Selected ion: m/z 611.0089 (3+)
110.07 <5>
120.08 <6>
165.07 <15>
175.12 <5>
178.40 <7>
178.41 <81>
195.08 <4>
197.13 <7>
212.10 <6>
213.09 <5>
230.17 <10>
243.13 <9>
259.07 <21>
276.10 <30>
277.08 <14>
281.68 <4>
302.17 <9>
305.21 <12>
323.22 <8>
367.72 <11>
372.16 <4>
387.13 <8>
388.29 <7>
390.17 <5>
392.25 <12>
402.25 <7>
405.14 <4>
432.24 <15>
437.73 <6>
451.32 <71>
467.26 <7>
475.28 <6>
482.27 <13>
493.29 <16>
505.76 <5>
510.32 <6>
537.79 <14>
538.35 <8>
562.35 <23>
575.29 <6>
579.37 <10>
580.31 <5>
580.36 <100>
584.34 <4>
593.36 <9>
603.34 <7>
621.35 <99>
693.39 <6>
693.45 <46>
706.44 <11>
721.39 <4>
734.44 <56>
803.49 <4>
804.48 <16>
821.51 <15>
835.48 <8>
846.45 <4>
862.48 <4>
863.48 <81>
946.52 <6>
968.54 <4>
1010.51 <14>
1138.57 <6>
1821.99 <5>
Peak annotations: 451.32: y1 +K(+304.21); 580.36: y2 +E; 693.45: y3 +L; 821.51: y4 +Q; 968.54: y5 +M(+15.99); 392.25: b1 +(+304.21)-S; 493.29: b2 +T; 621.35: b3 +Q; 734.44: b4 +L; 863.48: b5 +E; 1010.51: b6 +M(+15.99); 1138.57: b7 +Q; 562.35: y2-H2O; 281.68: y2-H2O^2; 803.49: y4-H2O; 804.48: y4-NH3; 402.25: y4-H2O^2; 475.28: b2-H2O; 603.34: b3-H2O; 846.45: b5-NH3; 946.52: b6-CH4SO; 593.36: a3; 706.44: a4; 835.48: a5; 243.13: internal-LE; 259.07: internal-EM(+15.99)-H2O; 276.10: internal-M(+15.99)Q; 277.08: internal-EM(+15.99); 372.16: internal-LEM(+15.99)-H2O; 387.13: internal-EM(+15.99)Q-H2O; 390.17: internal-LEM(+15.99); 405.14: internal-EM(+15.99)Q; 305.21: whole tag
Matches:
#1 (+304.21)-STQLEM(+15.99)QLEK(+304.21) [0.99]
Formula: C66[13C]14H137N15[15N]4O26S
Mass error: -0.3 ppm
Intensity explained: 71%
Observed mass: 1830.005 Da

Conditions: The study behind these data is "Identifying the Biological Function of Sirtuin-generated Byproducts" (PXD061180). The sample is from Homo sapiens. Conditions of this sample: strain: HCT116; material: cell lysate; extract: soluble fraction after 48-58 °C heat gradient; multiplexed treatments: water control, O-acetyl-ADP-ribose, ADP-ribose, nicotinamide, NAD, AMP (1 mM each). Proteolysis was carried out with trypsin. These are HCD spectra acquired on Orbitrap Fusion Lumos.